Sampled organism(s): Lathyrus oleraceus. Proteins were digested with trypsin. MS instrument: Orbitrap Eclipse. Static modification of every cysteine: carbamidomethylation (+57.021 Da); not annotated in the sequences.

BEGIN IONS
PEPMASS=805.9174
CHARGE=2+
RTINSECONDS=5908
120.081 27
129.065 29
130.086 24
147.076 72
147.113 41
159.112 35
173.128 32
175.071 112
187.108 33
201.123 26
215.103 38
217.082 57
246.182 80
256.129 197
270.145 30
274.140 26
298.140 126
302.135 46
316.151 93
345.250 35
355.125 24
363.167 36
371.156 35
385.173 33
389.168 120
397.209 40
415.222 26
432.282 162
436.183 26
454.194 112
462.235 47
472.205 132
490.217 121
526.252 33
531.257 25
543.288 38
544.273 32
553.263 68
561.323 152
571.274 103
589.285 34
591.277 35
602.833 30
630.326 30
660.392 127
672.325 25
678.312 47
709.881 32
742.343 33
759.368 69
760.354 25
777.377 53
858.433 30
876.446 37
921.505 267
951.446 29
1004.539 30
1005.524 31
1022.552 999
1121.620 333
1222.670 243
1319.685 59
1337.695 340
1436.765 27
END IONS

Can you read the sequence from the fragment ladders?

The precursor is at m/z 805.9174, its charge is 2+, and its neutral mass is 1609.820 Da.

y ladder from the C-terminus, baseline water + proton = 19.018:
y1 147.113: +128.095 = K
y2 246.182: +99.069 = V
y3 345.250: +99.068 = V
y4 432.282: +87.032 = S
y5 561.323: +129.041 = E
y6 660.392: +99.069 = V
y8 921.505: +261.113 = a gap that may be F + N (this step gives no order)
y9 1022.552: +101.047 = T
y10 1121.620: +99.068 = V
y11 1222.670: +101.050 = T
y12 1337.695: +115.025 = D
y13 1436.765: +99.070 = V
MH+ - last y ion: 174.06 = perhaps S + S

The b ladder begins at 1.007 (a proton) and is read from the N-terminus:
b2 175.071: +174.064 = perhaps S + S
b3 274.140: +99.069 = V
b4 389.168: +115.028 = D
b5 490.217: +101.049 = T
b6 589.285: +99.068 = V
b? 951.446: +362.161 = a gap (residues unknown)

Combined: [gap 174.064]VDTVT[gap 261.113]VESVVK. These steps give only the mass of each gap.

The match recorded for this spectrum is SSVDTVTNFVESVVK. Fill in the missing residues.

- SS: calculated 174.064, observed 174.064
- NF: calculated 261.111, observed 261.113
Peptide mass: 1609.820 Da (calculated).

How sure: very high, 99%
Marked peaks:
- immonium F, 120.081
- y1-NH3, 130.086
- a2, 147.076
- y1, 147.113
- internal SV-CO, 159.112
- internal TV-CO, 173.128
- b2, 175.071
- internal SV, 187.108
- internal TV, 201.123
- internal VD, 215.103
- internal DT, 217.082
- y2, 246.182
- b3-H2O, 256.129
- b3, 274.140
- internal VDT-H2O, 298.140
- internal SVD, 302.135
- internal VDT, 316.151
- y3, 345.250
- internal TNF, 363.167
- b4-H2O, 371.156
- b4, 389.168
- internal VDTV, 415.222
- y4, 432.282
- internal VTNF, 462.235
- b5-H2O, 472.205
- b5, 490.217
- y5, 561.323
- b6-H2O, 571.274
- b6, 589.285
- y11-H2O^2, 602.833
- y6, 660.392
- b7-H2O, 672.325
- y13-H2O^2, 709.881
- y8, 921.505
- b9, 951.446
- y9-H2O, 1004.539
- y9-NH3, 1005.524
- y9, 1022.552
- y10, 1121.620
- y11, 1222.670
- y12-H2O, 1319.685
- y12, 1337.695
- y13, 1436.765